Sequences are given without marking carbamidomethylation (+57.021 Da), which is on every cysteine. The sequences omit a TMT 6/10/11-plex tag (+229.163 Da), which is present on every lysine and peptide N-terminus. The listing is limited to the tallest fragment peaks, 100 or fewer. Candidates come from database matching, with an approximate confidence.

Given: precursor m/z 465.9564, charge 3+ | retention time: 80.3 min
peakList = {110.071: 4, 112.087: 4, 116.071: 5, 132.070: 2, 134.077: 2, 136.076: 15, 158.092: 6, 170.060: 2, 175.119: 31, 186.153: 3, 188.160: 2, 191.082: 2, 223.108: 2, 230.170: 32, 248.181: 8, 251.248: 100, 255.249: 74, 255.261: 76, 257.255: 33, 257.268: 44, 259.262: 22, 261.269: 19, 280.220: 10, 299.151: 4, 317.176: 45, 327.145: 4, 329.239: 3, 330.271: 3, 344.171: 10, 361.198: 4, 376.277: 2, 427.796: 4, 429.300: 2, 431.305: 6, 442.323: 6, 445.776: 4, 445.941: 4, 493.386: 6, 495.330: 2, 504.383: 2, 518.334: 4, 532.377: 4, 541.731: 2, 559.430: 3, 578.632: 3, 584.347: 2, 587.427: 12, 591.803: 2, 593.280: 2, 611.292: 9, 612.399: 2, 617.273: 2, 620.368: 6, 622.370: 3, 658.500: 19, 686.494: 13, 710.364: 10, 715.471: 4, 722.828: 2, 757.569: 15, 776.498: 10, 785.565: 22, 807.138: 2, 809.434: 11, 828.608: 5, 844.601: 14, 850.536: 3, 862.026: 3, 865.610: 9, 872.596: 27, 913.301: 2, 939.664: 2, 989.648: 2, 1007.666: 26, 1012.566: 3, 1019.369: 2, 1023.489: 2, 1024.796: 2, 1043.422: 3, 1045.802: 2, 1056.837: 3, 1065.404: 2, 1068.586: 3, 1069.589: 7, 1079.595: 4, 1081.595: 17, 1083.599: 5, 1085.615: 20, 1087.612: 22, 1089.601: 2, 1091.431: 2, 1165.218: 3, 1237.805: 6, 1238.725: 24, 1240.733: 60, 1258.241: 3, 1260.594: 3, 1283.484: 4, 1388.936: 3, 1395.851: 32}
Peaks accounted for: immonium R-NH3 112.09; immonium Y 136.08; y1-NH3 158.09; y1 175.12; whole tag 230.17; y2-NH3 344.17; y2 361.20; b4-H2O^2 427.80; b5^2 518.33; a1 559.43; b1 587.43; y4-H2O 593.28; y4 611.29; a2 658.50; b2 686.49; y5 710.36; a3 757.57; b3 785.57; y6 809.43; a4 844.60; b4 872.60; prec 1395.85
First choice: KVVSYWR [secure]
Calculated monoisotopic mass: 1394.8440 Da | Mass error: +2.4 ppm | Explained intensity: 27% | Bond coverage: 6 of 6 | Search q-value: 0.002 | Measured neutral mass: 1394.847 Da

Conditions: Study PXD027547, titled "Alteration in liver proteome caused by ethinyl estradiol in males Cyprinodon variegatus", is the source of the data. Sample from Cyprinodon variegatus. Experimental condition: run type: fraction series; material: liver; sex: male; TMT mix: 5 ethinyl estradiol 100 ng/L pools and 5 solvent control (DMSO) pools; time: 7 days exposure. Protein digestion was performed with trypsin. Recorded on LTQ Orbitrap Elite.